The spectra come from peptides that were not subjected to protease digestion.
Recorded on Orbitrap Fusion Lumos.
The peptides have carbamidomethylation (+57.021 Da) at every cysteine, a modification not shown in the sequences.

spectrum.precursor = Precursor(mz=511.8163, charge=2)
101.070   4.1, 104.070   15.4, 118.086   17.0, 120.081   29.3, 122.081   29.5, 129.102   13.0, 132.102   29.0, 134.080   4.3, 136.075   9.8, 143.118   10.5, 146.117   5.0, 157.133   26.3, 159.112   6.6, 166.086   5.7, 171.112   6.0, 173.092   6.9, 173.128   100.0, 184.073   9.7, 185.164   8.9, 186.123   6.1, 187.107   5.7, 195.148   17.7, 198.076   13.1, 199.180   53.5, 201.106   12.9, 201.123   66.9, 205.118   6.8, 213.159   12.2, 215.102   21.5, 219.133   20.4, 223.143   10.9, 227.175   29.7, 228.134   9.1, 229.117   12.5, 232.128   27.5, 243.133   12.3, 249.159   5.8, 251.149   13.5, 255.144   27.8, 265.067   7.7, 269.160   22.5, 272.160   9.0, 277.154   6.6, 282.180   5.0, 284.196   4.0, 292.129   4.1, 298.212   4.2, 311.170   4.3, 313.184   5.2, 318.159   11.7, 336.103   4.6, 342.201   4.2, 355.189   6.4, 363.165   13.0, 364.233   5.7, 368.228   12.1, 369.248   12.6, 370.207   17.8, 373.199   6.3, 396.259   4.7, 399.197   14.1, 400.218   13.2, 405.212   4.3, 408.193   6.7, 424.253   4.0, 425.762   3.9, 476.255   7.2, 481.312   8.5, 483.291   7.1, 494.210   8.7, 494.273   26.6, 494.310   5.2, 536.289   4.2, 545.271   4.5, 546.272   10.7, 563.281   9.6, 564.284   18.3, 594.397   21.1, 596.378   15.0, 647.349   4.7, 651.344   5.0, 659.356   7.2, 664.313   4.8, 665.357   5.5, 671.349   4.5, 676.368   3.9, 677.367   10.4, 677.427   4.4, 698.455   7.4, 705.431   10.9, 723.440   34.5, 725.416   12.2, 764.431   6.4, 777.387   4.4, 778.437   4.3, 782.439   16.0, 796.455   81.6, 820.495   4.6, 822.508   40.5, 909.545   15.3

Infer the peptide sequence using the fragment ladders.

Charge 2+ and m/z 511.8163 put the neutral mass of the precursor at 1021.618 Da.

From a start of water plus a proton (19.018), the y ions read from the C-terminal end:
y1 132.102: +113.084 = L/I
y2 269.160: +137.058 = H
y3 370.207: +101.047 = T
y4 483.291: +113.084 = L/I
y5 596.378: +113.087 = L/I
y6 725.416: +129.038 = E
y7 796.455: +71.039 = A
y8 909.545: +113.090 = L/I
Intact peptide (MH+) less the final y ion: 113.08 = L/I

For the b series, read from the N-terminus and start from a proton (1.007):
b2 227.175: +226.168 = perhaps L/I + L/I
b3 298.212: +71.037 = A

Peptide: LLAELLTHL | calculated mass: 1021.617 Da. The steps do not tell L from I, so the letters chosen there are not shown by the ladders.

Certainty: 99%
Ion assignments: [(132.10, "y1+"), (199.18, "a2+"), (227.18, "b2+"), (251.15, "y2-H2O+"), (269.16, "y2+"), (298.21, "b3+"), (370.21, "y3+"), (483.29, "y4+"), (596.38, "y5+"), (725.42, "y6+"), (778.44, "y7-H2O+"), (796.46, "y7+"), (909.55, "y8+")]